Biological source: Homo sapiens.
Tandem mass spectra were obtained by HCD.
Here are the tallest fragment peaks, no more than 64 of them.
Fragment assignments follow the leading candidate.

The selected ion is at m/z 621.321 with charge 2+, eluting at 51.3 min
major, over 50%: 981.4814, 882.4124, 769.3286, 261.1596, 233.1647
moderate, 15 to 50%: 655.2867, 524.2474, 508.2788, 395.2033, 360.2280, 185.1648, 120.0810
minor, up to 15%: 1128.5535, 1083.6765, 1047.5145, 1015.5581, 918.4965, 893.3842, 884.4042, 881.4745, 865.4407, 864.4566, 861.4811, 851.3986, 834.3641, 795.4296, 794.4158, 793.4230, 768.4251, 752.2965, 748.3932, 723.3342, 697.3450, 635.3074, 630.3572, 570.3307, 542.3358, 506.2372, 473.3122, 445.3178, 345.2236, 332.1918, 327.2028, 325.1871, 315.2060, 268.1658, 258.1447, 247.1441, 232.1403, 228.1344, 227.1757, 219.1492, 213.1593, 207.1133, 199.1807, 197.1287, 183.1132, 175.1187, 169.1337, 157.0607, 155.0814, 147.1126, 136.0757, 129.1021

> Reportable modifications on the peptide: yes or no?
Modifications to report: none.

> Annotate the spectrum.
175.1187: y1 +R, 232.1403: y2 +G, 395.2033: y3 +Y, 524.2474: y4 +E, 655.2867: y5 +M, 769.3286: y6 +N, 882.4124: y7 +I, 981.4814: y8 +V, 1128.5535: y9 +F, 261.1596: b2 +LF, 360.2280: b3 +V, 473.3122: b4 +I, 506.2372: y4-H2O, 752.2965: y6-NH3, 570.3307: b5-NH3, 233.1647: a2, 445.3178: a4, 185.1648: int. VI-CO, 213.1593: int. VI, 219.1492: int. FV-CO, 228.1344: int. IN, 247.1441: int. FV, 327.2028: int. VIN, 120.0810: F immonium, 136.0757: Y immonium

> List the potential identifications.
1) LFVINMEYGR	firm

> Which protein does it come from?
FAD-dependent oxidoreductase domain-containing protein 2 (FOXRED2, Q8IWF2), residues 492 to 501.